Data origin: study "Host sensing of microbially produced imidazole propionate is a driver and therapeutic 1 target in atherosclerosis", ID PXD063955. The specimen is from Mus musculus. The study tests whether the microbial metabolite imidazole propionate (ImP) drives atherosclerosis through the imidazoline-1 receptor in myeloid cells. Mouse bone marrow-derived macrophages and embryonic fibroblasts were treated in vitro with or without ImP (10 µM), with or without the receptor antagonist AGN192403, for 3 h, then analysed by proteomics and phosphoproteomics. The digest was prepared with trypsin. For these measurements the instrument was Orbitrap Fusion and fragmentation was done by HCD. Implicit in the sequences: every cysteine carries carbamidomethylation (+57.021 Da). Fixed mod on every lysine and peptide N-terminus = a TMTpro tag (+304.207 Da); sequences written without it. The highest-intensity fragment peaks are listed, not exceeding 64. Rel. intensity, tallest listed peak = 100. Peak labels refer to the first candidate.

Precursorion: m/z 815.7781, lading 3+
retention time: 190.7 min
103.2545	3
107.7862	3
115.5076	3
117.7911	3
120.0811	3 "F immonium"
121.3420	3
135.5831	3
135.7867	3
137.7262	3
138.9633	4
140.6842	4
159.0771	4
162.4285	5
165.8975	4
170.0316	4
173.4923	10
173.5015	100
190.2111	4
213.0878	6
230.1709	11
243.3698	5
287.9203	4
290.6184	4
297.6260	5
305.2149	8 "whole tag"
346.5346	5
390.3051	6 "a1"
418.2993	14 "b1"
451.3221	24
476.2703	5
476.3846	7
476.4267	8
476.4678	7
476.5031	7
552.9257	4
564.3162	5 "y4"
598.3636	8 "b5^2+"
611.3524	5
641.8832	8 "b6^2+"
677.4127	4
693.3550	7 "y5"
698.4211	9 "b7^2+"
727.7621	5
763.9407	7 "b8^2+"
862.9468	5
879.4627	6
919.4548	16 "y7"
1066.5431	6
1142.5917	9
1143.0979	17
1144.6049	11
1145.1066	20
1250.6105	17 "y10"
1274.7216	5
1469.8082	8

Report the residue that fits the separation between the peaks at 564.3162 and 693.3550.
A difference of 129.0388 is observed; it matches glutamate (E), residue mass 129.0426.

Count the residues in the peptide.
Length: 15 residues.

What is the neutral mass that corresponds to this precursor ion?
2444.312 Da [(m/z − 1.00728) × 3].

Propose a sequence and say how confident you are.
LKTEDSLMPEEEFLR
Match confidence: 99%

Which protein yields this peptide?
Splicing factor 3A subunit 1 (Sf3a1, Q8K4Z5), residues 683 to 697.

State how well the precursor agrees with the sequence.
The deviation from the calculated m/z of 815.7779 is +0.3 ppm.